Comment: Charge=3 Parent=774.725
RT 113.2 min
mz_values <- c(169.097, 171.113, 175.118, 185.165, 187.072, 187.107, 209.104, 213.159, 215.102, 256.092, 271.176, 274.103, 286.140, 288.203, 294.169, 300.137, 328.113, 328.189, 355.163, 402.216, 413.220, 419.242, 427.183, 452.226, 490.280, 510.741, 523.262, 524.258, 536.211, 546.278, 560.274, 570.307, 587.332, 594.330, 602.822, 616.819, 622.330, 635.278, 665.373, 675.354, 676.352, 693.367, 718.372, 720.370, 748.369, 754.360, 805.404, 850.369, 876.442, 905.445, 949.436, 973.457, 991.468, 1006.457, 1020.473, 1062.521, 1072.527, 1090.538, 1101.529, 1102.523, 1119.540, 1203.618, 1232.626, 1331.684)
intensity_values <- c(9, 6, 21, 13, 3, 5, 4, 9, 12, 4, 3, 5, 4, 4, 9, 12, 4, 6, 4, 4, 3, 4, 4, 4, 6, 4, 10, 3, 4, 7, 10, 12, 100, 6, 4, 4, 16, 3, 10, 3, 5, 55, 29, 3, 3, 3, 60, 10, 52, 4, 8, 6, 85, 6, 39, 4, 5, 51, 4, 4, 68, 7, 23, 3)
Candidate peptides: {"GISNLHAPN[Deamidated]DVIVDASMPAMIR": "high"}
Species: Cupriavidus metallidurans; Neutral mass: 2321.153 Da
Identified fragments:
169.097 AP internal
171.113 b2
175.118 y1
185.165 VI-CO internal
187.072 DA internal
187.107 DV-CO internal
209.104 HA internal
213.159 VI internal
215.102 DV internal
256.092 DAS-H2O internal
271.176 y2-NH3
274.103 DAS internal
286.140 VDA internal
288.203 y2
294.169 y5^2
300.137 MPA internal
328.113 PN[Deamidated]D internal
328.189 DVI internal
355.163 b4-NH3
402.216 y3-NH3
413.220 PAMI internal
419.242 y3
427.183 PN[Deamidated]DV internal
452.226 SNLH internal
490.280 y4
510.741 b10^2
560.274 b11^2
570.307 y5-NH3
587.332 y5
616.819 b12^2
622.330 b6
665.373 a7
675.354 b7-H2O
693.367 b7
718.372 y6
805.404 y7
876.442 y8
905.445 b9
973.457 y9-H2O
991.468 y9
1020.473 b10
1072.527 y10-H2O
1090.538 y10
1101.529 b11-H2O
1102.523 b11-NH3
1119.540 b11
1203.618 y11
1232.626 b12
1331.684 b13

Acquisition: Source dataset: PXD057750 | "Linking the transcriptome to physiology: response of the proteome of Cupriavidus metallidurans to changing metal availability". The sample comes from Cupriavidus metallidurans CH34. The sample: medium: Tris-buffered mineral salt medium with sodium gluconate. The enzyme used for digestion was trypsin. Instrument and fragmentation method: Orbitrap Exploris 480, HCD.